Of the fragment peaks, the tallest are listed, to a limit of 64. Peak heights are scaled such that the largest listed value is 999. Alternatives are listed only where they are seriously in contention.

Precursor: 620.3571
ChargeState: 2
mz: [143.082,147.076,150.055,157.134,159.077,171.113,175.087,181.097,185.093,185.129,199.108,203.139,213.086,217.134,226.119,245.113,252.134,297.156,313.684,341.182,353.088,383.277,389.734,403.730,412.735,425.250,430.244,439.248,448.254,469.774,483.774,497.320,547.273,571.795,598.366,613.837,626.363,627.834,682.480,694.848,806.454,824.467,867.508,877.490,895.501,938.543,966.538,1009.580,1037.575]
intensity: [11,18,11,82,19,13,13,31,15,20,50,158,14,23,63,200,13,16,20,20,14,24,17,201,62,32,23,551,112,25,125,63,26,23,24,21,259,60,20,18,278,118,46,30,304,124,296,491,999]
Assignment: RIINEPTAAAIA, 75%; or RIINEPTAAALA, 25%
Leucine and isoleucine cannot be told apart here.
Fragment assignments, assuming the first: 1037.575 [b10], 439.248 [b8-18^2+], 1009.580 [a10], 895.501 [b8], 966.538 [b9], 806.454 [b7-18], 626.363 [b5], 403.730 [b7-18^2+], 203.139 [y2], 483.774 [b9^2+], 938.543 [a9], 824.467 [b7], 448.254 [b8^2+], 497.320 [b4], 412.735 [b7^2+], 199.108 [internal PT], 867.508 [a8], 181.097 [internal PT-18], 877.490 [b8-18], 383.277 [b3], 598.366 [a5], 341.182 [internal PTAA], 185.129 [y2-18], 171.113 [internal PT-28], 143.082 [internal AA]

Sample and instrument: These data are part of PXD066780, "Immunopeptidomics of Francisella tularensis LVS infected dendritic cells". No enzymatic digestion preceded the measurement of these peptides. Recorded on Q Exactive.